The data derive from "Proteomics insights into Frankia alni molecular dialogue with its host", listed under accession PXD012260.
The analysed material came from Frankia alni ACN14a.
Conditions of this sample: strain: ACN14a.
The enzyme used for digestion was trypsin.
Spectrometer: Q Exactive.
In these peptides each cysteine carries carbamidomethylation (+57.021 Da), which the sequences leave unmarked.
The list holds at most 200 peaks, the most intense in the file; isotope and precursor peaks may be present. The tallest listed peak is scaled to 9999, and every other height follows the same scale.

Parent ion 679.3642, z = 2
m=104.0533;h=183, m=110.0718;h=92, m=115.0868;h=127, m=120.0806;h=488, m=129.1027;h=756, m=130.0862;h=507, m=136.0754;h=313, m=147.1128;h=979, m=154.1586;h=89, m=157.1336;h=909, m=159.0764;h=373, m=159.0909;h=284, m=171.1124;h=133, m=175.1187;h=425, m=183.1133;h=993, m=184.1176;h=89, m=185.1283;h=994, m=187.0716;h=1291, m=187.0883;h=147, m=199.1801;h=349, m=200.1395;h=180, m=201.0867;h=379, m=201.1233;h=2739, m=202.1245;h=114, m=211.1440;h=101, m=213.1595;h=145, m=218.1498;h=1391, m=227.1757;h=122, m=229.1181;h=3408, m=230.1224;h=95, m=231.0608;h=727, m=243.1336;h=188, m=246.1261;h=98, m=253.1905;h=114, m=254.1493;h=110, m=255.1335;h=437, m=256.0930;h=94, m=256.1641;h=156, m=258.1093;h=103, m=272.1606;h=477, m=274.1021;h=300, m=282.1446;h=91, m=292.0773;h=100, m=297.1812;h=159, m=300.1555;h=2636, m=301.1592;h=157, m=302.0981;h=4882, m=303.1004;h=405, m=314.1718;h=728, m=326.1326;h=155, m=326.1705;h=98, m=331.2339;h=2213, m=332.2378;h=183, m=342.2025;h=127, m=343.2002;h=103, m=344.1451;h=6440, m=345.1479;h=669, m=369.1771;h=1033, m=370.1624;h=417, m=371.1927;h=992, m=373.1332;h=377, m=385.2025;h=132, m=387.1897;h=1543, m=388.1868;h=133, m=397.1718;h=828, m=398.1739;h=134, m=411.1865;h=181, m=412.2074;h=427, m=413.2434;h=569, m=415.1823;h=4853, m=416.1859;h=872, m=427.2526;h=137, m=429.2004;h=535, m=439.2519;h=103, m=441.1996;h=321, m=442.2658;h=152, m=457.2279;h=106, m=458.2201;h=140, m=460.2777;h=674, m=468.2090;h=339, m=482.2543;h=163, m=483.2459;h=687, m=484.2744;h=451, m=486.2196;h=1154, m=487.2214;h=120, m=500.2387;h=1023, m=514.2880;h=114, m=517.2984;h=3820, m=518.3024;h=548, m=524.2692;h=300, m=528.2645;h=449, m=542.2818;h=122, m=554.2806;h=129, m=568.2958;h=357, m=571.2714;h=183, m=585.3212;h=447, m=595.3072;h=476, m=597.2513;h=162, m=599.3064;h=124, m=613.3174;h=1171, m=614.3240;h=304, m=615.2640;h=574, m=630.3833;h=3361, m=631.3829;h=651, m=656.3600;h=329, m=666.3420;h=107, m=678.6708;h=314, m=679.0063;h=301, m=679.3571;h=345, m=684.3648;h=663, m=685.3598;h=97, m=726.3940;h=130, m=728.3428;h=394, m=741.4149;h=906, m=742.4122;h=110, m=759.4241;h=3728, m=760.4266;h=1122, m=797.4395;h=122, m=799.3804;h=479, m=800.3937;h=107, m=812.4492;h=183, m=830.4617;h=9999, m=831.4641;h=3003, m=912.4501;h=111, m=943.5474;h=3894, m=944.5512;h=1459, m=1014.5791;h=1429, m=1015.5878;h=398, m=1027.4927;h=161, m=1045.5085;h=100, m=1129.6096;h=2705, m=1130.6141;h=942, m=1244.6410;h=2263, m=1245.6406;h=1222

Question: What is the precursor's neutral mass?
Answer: The value is 1356.714 Da, the product of (m/z − 1.00728) and 2.

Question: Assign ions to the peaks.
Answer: 830.4617 y8+, 344.1451 b3+, 302.0981 internal-DDA, 415.1823 b4+, 943.5474 y9+, 517.2984 y5+, 759.4241 y7+, 229.1181 b2+, 630.3833 y6+, 831.4641 y8+ M+1, 201.1233 a2+, 1129.6096 y11+, 300.1555 internal-DAL, 1244.6410 y12+, 331.2339 y3+, 387.1897 a4+, 944.5512 y9+ M+1, 1014.5791 y10+, 218.1498 y2+, 187.0716 internal-DA, 1245.6406 y12+ M+1, 760.4266 y7+ M+1, 185.1283 internal-AL, 371.1927 internal-DALA, 147.1128 y1+, 1130.6141 y11+ M+1, 157.1336 internal-AL-CO, 741.4149 y7-H2O+, 416.1859 b4+ M+1, 397.1718 b4-H2O+, 129.1027 y1-H2O+, 314.1718 internal-LAE, 231.0608 internal-DD, 460.2777 y4+, 345.1479 b3+ M+1, 631.3829 y6+ M+1, 518.3024 y5+ M+1, 429.2004 internal-ELGE, 130.0862 y1-NH3+, 528.2645 b5+, 303.1004 internal-DDA M+1, 1015.5878 y10+ M+1, 728.3428 b7+, 201.0867 internal-AE, 159.0764 internal-DA-CO, 243.1336 internal-EL, 812.4492 y8-H2O+, 332.2378 y3+ M+1, 200.1395 y2-H2O+, 1027.4927 b10+, 301.1592 internal-DAL M+1, 256.1641 internal-ALA, 326.1326 b3-H2O+, 442.2658 y4-H2O+, 427.2526 internal-LAEL, 398.1739 b4-H2O+ M+1, 171.1124 internal-LG, 599.3064 b6+, 202.1245 a2+ M+1, 742.4122 y7-H2O+ M+1, 230.1224 b2+ M+1

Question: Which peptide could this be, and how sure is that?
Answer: IDDALAELGELAK
How sure: firm

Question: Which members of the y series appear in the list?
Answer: y1, y2, y3, y4, y5, y6, y7, y8, y9, y10, y11 and y12.

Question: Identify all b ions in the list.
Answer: b2, b3, b4, b5, b6, b7 and b10.

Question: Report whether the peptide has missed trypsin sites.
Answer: No, none.

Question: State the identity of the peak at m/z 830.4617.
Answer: Assignment for m/z 830.4617: y8+, i.e. the last 8 residues (AELGELAK), charge 1+.